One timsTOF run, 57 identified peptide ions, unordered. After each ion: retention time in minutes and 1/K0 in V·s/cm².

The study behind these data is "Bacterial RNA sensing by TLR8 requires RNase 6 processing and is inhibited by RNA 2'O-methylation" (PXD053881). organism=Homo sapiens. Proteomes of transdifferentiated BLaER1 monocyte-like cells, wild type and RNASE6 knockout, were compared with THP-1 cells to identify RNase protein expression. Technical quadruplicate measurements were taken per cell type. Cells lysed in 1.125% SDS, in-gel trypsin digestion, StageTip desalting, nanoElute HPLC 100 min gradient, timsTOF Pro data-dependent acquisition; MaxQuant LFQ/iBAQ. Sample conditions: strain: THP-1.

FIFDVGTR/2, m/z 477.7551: 62.2 min, 1/K0 0.821
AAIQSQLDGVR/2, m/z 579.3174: 29.3 min, 1/K0 0.897
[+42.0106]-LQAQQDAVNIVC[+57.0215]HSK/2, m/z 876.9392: 47.3 min, 1/K0 1.146
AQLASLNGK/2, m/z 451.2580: 14.7 min, 1/K0 0.807
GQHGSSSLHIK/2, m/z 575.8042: 4.2 min, 1/K0 0.893
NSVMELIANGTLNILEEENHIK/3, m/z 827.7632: 91.9 min, 1/K0 1.035
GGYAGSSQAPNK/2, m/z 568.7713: 6.7 min, 1/K0 0.884
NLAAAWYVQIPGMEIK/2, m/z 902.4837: 87.0 min, 1/K0 1.119
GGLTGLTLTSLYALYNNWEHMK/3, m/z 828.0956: 93.2 min, 1/K0 1.054
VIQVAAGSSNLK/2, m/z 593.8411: 25.6 min, 1/K0 0.906
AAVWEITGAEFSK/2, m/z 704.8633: 70.2 min, 1/K0 0.985
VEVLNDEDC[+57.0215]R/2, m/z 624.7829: 20.5 min, 1/K0 0.919
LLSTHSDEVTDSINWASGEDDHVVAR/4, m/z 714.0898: 62.4 min, 1/K0 0.929
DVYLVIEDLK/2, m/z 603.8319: 80.4 min, 1/K0 0.938
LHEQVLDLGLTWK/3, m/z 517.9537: 71.9 min, 1/K0 0.804
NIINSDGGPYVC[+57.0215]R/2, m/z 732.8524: 40.5 min, 1/K0 0.978
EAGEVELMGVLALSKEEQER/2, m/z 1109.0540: 77.1 min, 1/K0 1.382
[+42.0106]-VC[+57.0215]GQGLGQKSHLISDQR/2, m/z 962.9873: 67.2 min, 1/K0 1.183
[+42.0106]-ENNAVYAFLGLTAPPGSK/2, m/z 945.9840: 90.8 min, 1/K0 1.196
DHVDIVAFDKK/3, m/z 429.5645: 28.4 min, 1/K0 0.737
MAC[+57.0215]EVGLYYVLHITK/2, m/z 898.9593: 78.1 min, 1/K0 1.216
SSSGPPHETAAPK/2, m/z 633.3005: 6.0 min, 1/K0 0.897
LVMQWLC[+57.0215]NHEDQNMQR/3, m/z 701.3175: 59.4 min, 1/K0 0.874
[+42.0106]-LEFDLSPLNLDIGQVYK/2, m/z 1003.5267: 94.3 min, 1/K0 1.165
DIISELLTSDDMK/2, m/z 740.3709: 89.0 min, 1/K0 1.006
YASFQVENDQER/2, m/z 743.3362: 28.6 min, 1/K0 0.982
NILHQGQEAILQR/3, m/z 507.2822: 40.3 min, 1/K0 0.799
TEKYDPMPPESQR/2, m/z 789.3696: 18.1 min, 1/K0 1.022
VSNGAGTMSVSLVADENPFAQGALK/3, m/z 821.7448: 80.9 min, 1/K0 0.975
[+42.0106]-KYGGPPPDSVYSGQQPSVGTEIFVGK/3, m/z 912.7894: 70.0 min, 1/K0 0.956
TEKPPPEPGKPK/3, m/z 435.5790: 6.3 min, 1/K0 0.786
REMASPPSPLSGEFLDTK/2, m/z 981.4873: 61.5 min, 1/K0 1.152
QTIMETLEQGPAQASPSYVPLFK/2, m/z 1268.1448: 86.7 min, 1/K0 1.305
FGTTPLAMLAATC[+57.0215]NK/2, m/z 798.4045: 75.8 min, 1/K0 1.047
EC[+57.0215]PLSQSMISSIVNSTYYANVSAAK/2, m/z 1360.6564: 87.3 min, 1/K0 1.366
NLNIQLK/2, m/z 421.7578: 35.2 min, 1/K0 0.790
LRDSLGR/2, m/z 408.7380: 7.3 min, 1/K0 0.761
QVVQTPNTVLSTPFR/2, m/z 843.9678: 65.8 min, 1/K0 1.057
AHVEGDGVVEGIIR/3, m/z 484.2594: 43.6 min, 1/K0 0.799
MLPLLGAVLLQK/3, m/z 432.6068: 49.7 min, 1/K0 0.719
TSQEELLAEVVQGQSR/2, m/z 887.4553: 70.5 min, 1/K0 1.078
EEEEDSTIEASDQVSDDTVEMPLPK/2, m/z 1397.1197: 69.3 min, 1/K0 1.331
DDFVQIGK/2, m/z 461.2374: 37.2 min, 1/K0 0.800
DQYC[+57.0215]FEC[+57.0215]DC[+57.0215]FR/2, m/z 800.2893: 53.9 min, 1/K0 1.004
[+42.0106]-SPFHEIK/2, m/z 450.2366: 25.7 min, 1/K0 0.840
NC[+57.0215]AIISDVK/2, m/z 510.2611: 25.3 min, 1/K0 0.841
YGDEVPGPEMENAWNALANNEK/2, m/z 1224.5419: 79.3 min, 1/K0 1.249
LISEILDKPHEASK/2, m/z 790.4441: 32.0 min, 1/K0 1.093
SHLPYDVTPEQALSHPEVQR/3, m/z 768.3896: 51.1 min, 1/K0 1.016
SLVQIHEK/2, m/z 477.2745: 12.2 min, 1/K0 0.836
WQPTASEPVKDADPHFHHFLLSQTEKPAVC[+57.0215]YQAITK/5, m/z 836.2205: 64.8 min, 1/K0 1.055
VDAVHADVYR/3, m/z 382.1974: 17.2 min, 1/K0 0.747
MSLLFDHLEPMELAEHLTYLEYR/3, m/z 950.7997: 90.8 min, 1/K0 1.043
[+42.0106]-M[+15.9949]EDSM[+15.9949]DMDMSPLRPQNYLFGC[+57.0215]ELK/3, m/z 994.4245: 85.1 min, 1/K0 1.020
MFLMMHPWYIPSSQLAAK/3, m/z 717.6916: 83.7 min, 1/K0 0.883
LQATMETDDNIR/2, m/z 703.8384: 28.7 min, 1/K0 0.966
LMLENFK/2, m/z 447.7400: 40.5 min, 1/K0 0.777